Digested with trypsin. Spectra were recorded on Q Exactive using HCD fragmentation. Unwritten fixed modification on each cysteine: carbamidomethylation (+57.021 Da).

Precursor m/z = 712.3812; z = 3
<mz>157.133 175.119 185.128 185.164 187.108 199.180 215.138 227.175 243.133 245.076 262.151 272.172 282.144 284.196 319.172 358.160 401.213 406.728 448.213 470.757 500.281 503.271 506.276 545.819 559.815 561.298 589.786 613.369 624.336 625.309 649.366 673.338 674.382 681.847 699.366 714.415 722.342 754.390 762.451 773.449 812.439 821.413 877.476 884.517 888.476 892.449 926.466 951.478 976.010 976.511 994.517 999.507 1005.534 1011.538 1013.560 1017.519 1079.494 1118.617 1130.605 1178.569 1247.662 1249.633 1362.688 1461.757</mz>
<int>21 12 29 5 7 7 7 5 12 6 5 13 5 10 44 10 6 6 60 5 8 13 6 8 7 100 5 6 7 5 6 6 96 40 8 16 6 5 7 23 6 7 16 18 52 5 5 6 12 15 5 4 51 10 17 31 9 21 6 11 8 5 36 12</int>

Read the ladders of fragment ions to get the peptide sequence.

The precursor is at m/z 712.3812, its charge is 3+, and its neutral mass is 2134.122 Da.

With water plus a proton (19.018) as the starting point, the y ladder from the C-terminus reads:
y1 175.119: +156.101 = R
y2 262.151: +87.032 = S
y3 319.172: +57.021 = G
y4 448.213: +129.041 = E
y5 561.298: +113.085 = L/I
y6 674.382: +113.084 = L/I
y7 773.449: +99.067 = V
y8 888.476: +115.027 = D
y9 1017.519: +129.043 = E
y10 1130.605: +113.086 = L/I
Taking the last y ion from MH+ leaves 1004.52 = an unresolved gap

With a proton (1.007) as the starting point, the b ladder from the N-terminus reads:
b2 185.128: +184.121 = a gap consistent with A + L/I
b3 284.196: +99.068 = V
b(n) 649.366: +365.170 = an unresolved gap
b(n) 762.451: +113.085 = L/I
b(n) 877.476: +115.025 = D
b(n) 1005.534: +128.058 = Q
b(n) 1118.617: +113.083 = L/I
b(n) 1247.662: +129.045 = E
b(n) 1362.688: +115.026 = D
b(n) 1461.757: +99.069 = V

Result: [184.121]V[365.170]LDQLEDVLLEGSR, incomplete where a mass is shown. L stands for leucine or isoleucine, which have the same mass.

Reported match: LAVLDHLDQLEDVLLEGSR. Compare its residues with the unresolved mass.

184.121 Da is LA, whose residues add up to 184.121.
365.170 Da is LDH, whose residues add up to 365.170.
Whole peptide: calculated 2134.127 Da, measured 2134.122.

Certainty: almost certain
Fragment matches: 175.119 = y1+ | 262.151 = y2+ | 319.172 = y3+ | 448.213 = y4+ | 561.298 = y5+ | 674.382 = y6+ | 773.449 = y7+ | 888.476 = y8+ | 1017.519 = y9+ | 1130.605 = y10+ | 926.466 = y16++ | 976.010 = y17++ | 185.128 = b2+ | 284.196 = b3+ | 649.366 = b6+ | 762.451 = b7+ | 877.476 = b8+ | 1005.534 = b9+ | 503.271 = b9++ | 1118.617 = b10+ | 559.815 = b10++ | 1247.662 = b11+ | 624.336 = b11++ | 1362.688 = b12+ | 681.847 = b12++ | 1461.757 = b13+ | 999.507 = y9-H2O+ | 673.338 = b12-NH3++ | 157.133 = a2+ | 199.180 = LL-CO internal | 215.138 = LE-CO internal | 227.175 = LL internal | 243.133 = LE internal | 245.076 = ED internal | 358.160 = LED internal | 976.511 = y17++ isotope